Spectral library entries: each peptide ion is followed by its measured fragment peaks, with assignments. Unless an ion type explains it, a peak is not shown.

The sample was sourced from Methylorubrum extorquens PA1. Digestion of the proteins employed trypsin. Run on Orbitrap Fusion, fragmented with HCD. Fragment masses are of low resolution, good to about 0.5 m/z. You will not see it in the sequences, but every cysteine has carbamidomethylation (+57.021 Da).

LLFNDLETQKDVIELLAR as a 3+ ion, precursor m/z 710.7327
m_z = 120.0; height = 90; label = immonium F
m_z = 199.2; height = 524; label = a2
m_z = 227.1; height = 261; label = b2
m_z = 359.4; height = 51; label = y3
m_z = 472.3; height = 84; label = y4
m_z = 585.4; height = 36; label = b5-H2O
m_z = 601.5; height = 185; label = y5
m_z = 643.6; height = 51; label = y11++
m_z = 708.2; height = 74; label = y12++
m_z = 714.7; height = 57; label = y6
m_z = 764.7; height = 72; label = y13++
m_z = 822.3; height = 162; label = y14++
m_z = 879.4; height = 336; label = y15++
m_z = 928.7; height = 85; label = y8
m_z = 929.8; height = 57; label = y8 13C
m_z = 944.0; height = 162; label = y16-H2O++ or y16-NH3++
m_z = 952.9; height = 999; label = y16++
m_z = 1056.8; height = 40; label = y9
Certainty: confident

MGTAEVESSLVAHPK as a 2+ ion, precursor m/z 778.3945
m_z = 129.1; height = 322; label = y1-H2O
m_z = 189.2; height = 131; label = b2
m_z = 244.2; height = 709; label = y2
m_z = 272.1; height = 280; label = b3-H2O
m_z = 290.2; height = 580; label = b3
m_z = 343.3; height = 200; label = b4-H2O
m_z = 381.2; height = 652; label = y3
m_z = 452.4; height = 294; label = y4
m_z = 472.3; height = 230; label = b5-H2O
m_z = 490.3; height = 309; label = b5
m_z = 561.3; height = 148; label = a6
m_z = 571.4; height = 255; label = b6-H2O
m_z = 634.1; height = 246; label = y12++
m_z = 664.5; height = 139; label = y6
m_z = 751.8; height = 431; label = y7
m_z = 769.5; height = 235; label = precursor-H2O++
m_z = 838.6; height = 618; label = y8
m_z = 839.6; height = 171; label = y8 13C
m_z = 967.6; height = 999; label = y9
m_z = 968.7; height = 228; label = y9 13C
m_z = 1066.8; height = 843; label = y10
m_z = 1067.7; height = 211; label = y10 13C
m_z = 1177.8; height = 235; label = y11-H2O
m_z = 1195.8; height = 472; label = y11
Certainty: confident

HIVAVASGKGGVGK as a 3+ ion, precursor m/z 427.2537
m_z = 147.2; height = 402; label = y1
m_z = 204.1; height = 352; label = y2
m_z = 223.2; height = 999; label = a2
m_z = 345.5; height = 503; label = y8++
m_z = 350.3; height = 270; label = b3
m_z = 417.4; height = 495; label = y5
m_z = 418.4; height = 197; label = y5 13C
m_z = 421.4; height = 953; label = b4
m_z = 430.3; height = 287; label = y10++
m_z = 515.5; height = 208; label = y12++
m_z = 520.5; height = 385; label = b5
m_z = 545.4; height = 118; label = y6
m_z = 591.5; height = 201; label = b6
m_z = 602.5; height = 178; label = y7
m_z = 689.6; height = 515; label = y8
m_z = 690.6; height = 216; label = y8 13C
m_z = 760.6; height = 388; label = y9
m_z = 761.6; height = 181; label = y9 13C
m_z = 859.6; height = 211; label = y10
Certainty: confident